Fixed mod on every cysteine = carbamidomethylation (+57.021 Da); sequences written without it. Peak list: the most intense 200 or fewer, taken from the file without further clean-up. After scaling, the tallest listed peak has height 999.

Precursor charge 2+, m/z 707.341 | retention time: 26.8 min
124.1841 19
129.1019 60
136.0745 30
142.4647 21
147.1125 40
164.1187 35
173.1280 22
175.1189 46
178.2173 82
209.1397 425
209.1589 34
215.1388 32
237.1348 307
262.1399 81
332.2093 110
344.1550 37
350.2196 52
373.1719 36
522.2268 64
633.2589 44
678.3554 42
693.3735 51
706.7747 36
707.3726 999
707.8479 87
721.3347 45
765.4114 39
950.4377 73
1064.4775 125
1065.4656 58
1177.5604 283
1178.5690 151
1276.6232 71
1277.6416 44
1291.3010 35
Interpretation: HVINSAAAQMEDK
Estimated confidence: confident, 99%
Modified residues: none
Elemental formula: C58H96N18O21S
Calculated monoisotopic mass: 1412.6718 Da
Matched intensity: 54%
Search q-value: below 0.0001
Precursor neutral mass: 1412.667 Da
Order taken from the database: S5-A7, A8-Q9, M10-E11
Peak assignments: y1 147.1125 | y2 262.1399 | y4 522.2268 | y6 721.3347 | y9 950.4377 | y10 1064.4775 | y11 1177.5604 | y12 1276.6232 | b2 237.1348 | b3 350.2196 | b7 693.3735 | y1-H2O 129.1019 | y3-H2O 373.1719 | y5-NH3 633.2589 | b3-H2O 332.2093 | a2 209.1397 | y11+i 1178.5690

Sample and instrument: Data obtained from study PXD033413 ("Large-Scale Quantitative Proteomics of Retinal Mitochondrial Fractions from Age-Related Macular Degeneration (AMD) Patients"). Sampled organism(s): Homo sapiens. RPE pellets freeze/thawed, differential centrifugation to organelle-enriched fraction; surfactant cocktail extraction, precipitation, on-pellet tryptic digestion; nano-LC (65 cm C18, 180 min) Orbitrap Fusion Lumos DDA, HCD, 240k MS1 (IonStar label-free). The sample: material: retinal pigment epithelium, organelle-enriched fraction; clinical group: early AMD (Minnesota Grading System stage 2). Cleaved with trypsin. What were the spectra measured on? Orbitrap Fusion Lumos.